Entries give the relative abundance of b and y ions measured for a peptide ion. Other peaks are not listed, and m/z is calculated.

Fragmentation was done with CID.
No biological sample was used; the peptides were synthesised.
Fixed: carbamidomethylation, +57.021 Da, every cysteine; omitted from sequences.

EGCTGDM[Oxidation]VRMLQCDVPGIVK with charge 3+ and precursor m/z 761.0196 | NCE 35
246.181 98 y2
257.173 12 y5 2+
347.102 85 b3
359.265 46 y3
364.221 4 y7 2+
416.287 79 y4
444.236 126 y8 2+
448.150 24 b4
505.171 55 b5
508.266 190 y9 2+
511.705 33 b9 2+
513.340 819 y5
564.808 118 y10 2+
612.408 194 y6
620.198 140 b6
630.328 143 y11 2+
633.767 213 b11 2+
697.797 222 b12 2+
708.379 957 y12 2+
727.435 408 y7
777.812 130 b13 2+
831.430 272 y14 2+
866.302 55 b8
884.860 156 b15 2+
887.466 860 y8
888.944 544 y15 2+
917.455 999 y16 2+
967.978 892 y17 2+
1015.524 759 y9
1018.439 170 b18 2+
1022.403 53 b9
1047.994 74 y18 2+
1067.973 129 b19 2+
1076.505 47 y19 2+
1128.608 88 y10
1153.443 22 b10
1259.649 49 y11
1266.528 42 b11
1394.586 29 b12
1554.617 4 b13

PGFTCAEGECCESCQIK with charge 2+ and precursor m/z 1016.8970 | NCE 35
302.150 34 b3
388.255 13 y3
403.198 30 b4
548.286 63 y4
563.228 77 b5
607.236 8 y9 2+
634.265 85 b6
635.318 238 y5
700.268 9 y11 2+
763.308 365 b7
764.361 164 y6
815.802 33 y13 2+
820.329 68 b8
866.326 61 y14 2+
924.391 212 y7
939.860 29 y15 2+
949.372 325 b9
968.371 36 y16 2+
1084.422 491 y8
1109.403 88 b10
1213.465 165 y9
1269.433 41 b11
1270.486 999 y10
1398.476 174 b12
1399.529 387 y11
1470.566 263 y12
1485.508 64 b13
1630.596 159 y13
1645.539 38 b14
1731.644 69 y14
1773.597 63 b15
1886.681 54 b16
1935.734 2 y16

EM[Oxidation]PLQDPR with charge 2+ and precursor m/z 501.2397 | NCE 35
175.119 44 y1
258.132 8 y4 2+
272.172 999 y2
277.085 88 b2
363.201 350 y6 2+
374.138 2 b3
387.199 301 y3
487.222 20 b4
515.257 158 y4
615.281 11 b5
628.341 9 y5
725.394 349 y6
730.308 491 b6
827.360 13 b7
872.429 4 y7

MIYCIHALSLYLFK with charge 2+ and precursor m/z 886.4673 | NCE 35
294.181 70 y2
407.265 77 y3
408.195 39 b3
442.268 5 y7 2+
445.207 2 b7 2+
501.749 13 b8 2+
545.265 23 b9 2+
546.316 48 y9 2+
568.226 94 b4
570.329 141 y4
601.807 22 b10 2+
602.858 21 y10 2+
681.310 71 b5
682.873 118 y11 2+
683.338 216 b11 2+
683.413 216 y5
739.880 17 b12 2+
764.405 999 y12 2+
770.445 288 y6
813.415 18 b13 2+
818.369 238 b6
820.947 80 y13 2+
889.406 28 b7
954.566 466 y8
1002.490 225 b8
1089.522 79 b9
1091.625 859 y9
1202.606 71 b10
1204.709 240 y10
1364.740 119 y11
1365.669 258 b11
1478.753 150 b12
1527.803 83 y12
1625.822 50 b13
1640.887 1 y13

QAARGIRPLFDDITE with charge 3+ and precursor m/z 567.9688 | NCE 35
214.124 1 b4 2+
249.108 238 y2
271.140 1 b3
299.177 1 b6 2+
362.192 9 y3
377.228 12 b7 2+
427.241 3 b4
477.219 6 y4
482.296 10 b9 2+
484.263 2 b5
553.280 19 y9 2+
592.246 5 y5
597.347 1 b6
613.344 39 b11 2+
670.857 119 b12 2+
716.383 3 y12 2+
727.399 990 b13 2+
739.314 4 y6
751.902 12 y13 2+
753.448 2 b7
777.923 999 b14 2+
787.420 3 y14 2+
850.501 1 b8
852.399 1 y7
949.451 7 y8
963.585 1 b9